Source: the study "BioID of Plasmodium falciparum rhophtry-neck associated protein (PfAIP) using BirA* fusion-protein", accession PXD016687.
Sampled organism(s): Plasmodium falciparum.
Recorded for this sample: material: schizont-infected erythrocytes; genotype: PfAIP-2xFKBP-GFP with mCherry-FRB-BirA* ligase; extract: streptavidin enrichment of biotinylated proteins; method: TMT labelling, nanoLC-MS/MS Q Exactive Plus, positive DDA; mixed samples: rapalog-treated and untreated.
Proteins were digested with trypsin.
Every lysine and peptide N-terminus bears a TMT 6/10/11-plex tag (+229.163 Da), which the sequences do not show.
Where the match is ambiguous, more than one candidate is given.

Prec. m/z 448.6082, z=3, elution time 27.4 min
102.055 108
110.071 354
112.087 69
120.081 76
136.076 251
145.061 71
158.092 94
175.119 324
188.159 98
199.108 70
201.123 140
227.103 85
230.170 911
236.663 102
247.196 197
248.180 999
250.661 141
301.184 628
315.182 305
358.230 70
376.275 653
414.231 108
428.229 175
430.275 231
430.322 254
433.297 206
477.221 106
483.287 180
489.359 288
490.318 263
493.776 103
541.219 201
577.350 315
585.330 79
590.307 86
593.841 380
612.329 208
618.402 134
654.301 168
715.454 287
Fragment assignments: 102.055 (immonium E); 112.087 (immonium R-17); 230.170 (intact tag); 250.661 (b2^2+); 315.182 (b3^2+); 358.230 (y4^2+); 376.275 (y1); 428.229 (b5^2+); 483.287 (b2-17); 489.359 (y2); 612.329 (b3-17); 618.402 (y3); 715.454 (y4)
Sequence: RNEPELK - very strong, 99%
Molecular formula: C53[13C]8H104N14[15N]2O17
Precursor mass error: +4.0 ppm
Intensity explained: 37%
Bond coverage: 5 of 6
Organism: Plasmodium falciparum
Observed mass: 1342.803 Da
Cleavage: one end was not made by the enzyme
Order not shown by the fragments: R1-N2